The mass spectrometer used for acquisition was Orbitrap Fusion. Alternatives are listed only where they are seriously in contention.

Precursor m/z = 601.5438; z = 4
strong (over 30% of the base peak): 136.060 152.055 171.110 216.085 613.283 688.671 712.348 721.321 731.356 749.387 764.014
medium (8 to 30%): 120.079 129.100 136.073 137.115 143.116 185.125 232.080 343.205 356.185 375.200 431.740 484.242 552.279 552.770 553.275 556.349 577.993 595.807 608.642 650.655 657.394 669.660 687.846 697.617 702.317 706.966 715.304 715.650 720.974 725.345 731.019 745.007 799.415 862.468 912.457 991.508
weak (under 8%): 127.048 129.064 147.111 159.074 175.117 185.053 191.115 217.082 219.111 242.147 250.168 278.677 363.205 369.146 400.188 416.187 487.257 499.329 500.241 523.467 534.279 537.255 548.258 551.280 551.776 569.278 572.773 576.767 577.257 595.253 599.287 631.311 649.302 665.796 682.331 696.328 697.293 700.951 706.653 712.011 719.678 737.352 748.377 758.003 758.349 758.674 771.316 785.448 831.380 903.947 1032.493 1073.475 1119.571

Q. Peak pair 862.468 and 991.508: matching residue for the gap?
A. The interval measures 129.040 and matches glutamate (E), residue mass 129.043.

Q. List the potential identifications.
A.
#1 LGAGGGS[Phospho]PEK[Label:13C(6)15N(2)]SPSAQELK[Label:13C(6)15N(2)]EQGNR[Label:13C(6)15N(4)] (confident, 98%)

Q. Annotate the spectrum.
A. 731.356 (y13 2+) | 764.014 (y22 3+) | 171.110 (b2) | 613.283 (y5) | 721.321 (y20 3+) | 749.387 (y6) | 912.457 (y16 2+) | 687.846 (y12 2+) | 745.007 (y21 3+) | 862.468 (y7) | 991.508 (y8) | 484.242 (y4) | 431.740 (y7 2+) | 143.116 (a2) | 799.415 (y14 2+) | 608.642 (y16 3+) | 595.807 (y10 2+) | 185.125 (y1) | 702.317 (b21 3+) | 375.200 (y6 2+) | 356.185 (b5) | 242.147 (b3) | 159.074 (int(SA)) | 551.776 (y9-NH3 2+) | 487.257 (y8-H2O 2+) | 129.064 (int(GA)) | 1032.493 (y20-H3PO4 2+) | 903.947 (y16-NH3 2+) | 1119.571 (y9) | 363.205 (int(PEK[Label:13C(6)15N(2)])) | 551.280 (y9-H2O 2+) | 771.316 (b16 2+)